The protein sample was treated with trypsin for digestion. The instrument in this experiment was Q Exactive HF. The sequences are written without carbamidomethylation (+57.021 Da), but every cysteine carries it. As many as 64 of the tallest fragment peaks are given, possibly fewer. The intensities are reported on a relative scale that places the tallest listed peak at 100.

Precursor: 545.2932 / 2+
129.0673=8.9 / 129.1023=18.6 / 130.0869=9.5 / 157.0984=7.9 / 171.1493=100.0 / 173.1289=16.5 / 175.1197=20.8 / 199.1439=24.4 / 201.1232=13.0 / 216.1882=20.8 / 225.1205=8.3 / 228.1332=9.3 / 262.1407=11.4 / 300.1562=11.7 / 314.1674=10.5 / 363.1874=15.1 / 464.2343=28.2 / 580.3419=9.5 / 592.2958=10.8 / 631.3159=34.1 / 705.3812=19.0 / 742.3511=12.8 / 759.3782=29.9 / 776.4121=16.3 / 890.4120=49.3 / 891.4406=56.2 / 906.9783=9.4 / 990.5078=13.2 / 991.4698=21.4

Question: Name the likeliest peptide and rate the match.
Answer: VVDALQTTDK (confident)

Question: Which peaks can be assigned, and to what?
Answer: 129.1023 -> y1-H2O; 130.0869 -> y1-NH3; 171.1493 -> a2; 199.1439 -> b2; 262.1407 -> y2; 300.1562 -> internal DAL; 314.1674 -> b3; 363.1874 -> y3; 464.2343 -> y4; 592.2958 -> y5; 705.3812 -> y6; 759.3782 -> y7-NH3; 776.4121 -> y7; 891.4406 -> y8; 990.5078 -> y9

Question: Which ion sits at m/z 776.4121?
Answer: What appears at m/z 776.4121 is y7, namely the last 7 residues (ALQTTDK), charge 1+.

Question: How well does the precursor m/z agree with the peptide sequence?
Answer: A theoretical m/z of 545.2930 puts the error at +0.5 ppm.